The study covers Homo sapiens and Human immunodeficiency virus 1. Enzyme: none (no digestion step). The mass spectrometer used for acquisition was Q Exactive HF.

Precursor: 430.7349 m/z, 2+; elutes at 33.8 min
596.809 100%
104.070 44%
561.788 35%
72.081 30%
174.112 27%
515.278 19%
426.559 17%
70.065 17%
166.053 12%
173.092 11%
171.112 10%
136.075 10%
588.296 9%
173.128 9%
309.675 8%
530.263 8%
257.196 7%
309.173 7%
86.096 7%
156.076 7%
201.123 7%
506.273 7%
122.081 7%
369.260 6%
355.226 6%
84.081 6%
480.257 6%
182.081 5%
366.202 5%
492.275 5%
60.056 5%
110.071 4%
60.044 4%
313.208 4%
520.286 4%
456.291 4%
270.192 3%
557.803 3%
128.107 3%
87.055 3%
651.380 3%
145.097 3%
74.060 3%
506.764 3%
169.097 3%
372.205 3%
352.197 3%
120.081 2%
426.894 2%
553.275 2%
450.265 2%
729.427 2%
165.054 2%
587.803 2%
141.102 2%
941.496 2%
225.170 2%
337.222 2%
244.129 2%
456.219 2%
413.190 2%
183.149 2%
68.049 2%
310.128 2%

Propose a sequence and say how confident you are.
TAAPPAPVH [very likely, 90%]

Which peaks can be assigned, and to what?
70.07 (imm(P)), 72.08 (imm(V)), 74.06 (a1), 110.07 (imm(H)), 145.10 (a2), 156.08 (y1), 173.09 (b2), 244.13 (b3), 309.17 (y6^2), 352.20 (y3), 520.29 (y5)

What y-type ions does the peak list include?
y1, y3, y5 and y6.

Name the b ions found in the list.
b2 and b3.